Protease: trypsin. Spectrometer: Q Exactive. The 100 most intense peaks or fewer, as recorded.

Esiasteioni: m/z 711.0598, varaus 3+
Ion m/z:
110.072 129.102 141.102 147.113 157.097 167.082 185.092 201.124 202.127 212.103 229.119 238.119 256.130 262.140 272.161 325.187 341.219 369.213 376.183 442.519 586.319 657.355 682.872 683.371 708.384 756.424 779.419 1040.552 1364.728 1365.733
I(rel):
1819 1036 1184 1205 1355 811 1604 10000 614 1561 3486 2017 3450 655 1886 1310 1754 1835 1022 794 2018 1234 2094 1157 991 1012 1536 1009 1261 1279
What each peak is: 147.113 [y(1) +K], 262.140 [y(2) +D], 376.183 [y(3) +N], 586.319 [y(5) +PI], 657.355 [y(6) +A], 756.424 [y(7) +V], 1040.552 [y(9) +HF], 1364.728 [y(12) +PNI], 682.872 [y(12)++], 229.119 [b(2) +DI], 129.102 [y(1)-H2O], 201.124 [a(2)], 272.161 [a(3)], 157.097 [internal-PS-CO], 167.082 [internal-PS-H2O], 185.092 [internal-PS], 212.103 [internal-PN], 238.119 [internal-APS-H2O], 256.130 [internal-APS], 325.187 [internal-PNI], 369.213 [internal-IAPS], 708.384 [internal-PNIHFV], 110.072 [immonium H], 202.127 [a(2) isotope], 683.371 [y(12)++ isotope], 1365.733 [y(12) isotope]
Match: DIAPSALVPNIHFVAPINDK, probability 90%
Mods: none; Molecular formula: C98H155N25O28; Monoisotopic mass: 2130.1473 Da; Intensity explained: 90%; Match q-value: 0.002; Measured neutral mass: 2130.158 Da; Residues whose order the peaks leave open: D1-I2, A3-V8, P9-I11, H12-F13, P16-I17